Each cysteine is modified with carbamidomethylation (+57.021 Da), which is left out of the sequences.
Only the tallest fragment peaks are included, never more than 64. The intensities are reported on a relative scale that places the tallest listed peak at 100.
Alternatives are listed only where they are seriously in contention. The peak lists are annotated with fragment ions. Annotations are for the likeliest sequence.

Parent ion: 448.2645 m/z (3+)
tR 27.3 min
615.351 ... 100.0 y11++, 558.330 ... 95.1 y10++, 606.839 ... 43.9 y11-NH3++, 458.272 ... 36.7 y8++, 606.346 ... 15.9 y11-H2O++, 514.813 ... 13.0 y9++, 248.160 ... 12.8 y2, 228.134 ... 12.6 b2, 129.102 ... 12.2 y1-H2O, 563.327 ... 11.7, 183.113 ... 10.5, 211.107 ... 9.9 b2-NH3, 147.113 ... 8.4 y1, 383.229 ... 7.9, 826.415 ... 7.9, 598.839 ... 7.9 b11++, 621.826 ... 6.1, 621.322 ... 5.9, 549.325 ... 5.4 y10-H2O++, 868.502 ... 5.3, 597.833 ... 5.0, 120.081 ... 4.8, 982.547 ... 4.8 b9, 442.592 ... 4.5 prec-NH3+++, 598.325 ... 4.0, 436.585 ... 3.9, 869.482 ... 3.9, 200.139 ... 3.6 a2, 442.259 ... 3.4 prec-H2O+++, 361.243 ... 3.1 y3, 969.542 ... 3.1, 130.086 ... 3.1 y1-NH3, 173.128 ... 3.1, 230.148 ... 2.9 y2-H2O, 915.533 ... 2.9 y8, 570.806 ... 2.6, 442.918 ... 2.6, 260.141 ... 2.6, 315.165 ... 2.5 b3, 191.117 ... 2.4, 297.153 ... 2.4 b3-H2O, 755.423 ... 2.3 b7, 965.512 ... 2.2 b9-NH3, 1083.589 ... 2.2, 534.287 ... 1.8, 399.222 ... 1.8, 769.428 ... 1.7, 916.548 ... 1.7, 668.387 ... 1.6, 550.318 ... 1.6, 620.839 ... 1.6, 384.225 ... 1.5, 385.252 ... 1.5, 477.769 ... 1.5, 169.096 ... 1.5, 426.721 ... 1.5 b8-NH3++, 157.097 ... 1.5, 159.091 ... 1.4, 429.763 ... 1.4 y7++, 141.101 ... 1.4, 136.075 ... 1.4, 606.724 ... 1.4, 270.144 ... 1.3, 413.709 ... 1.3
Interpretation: LNSLGNRNLLTK, very strong
Monoisotopic mass: 1341.7728 Da | Mass error: -0.9 ppm | Explained intensity: 77% | Bonds covered: 9 of 11

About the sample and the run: Sample details: run type: standard. The experiment used HCD for fragmentation. Origin: chemical peptide synthesis.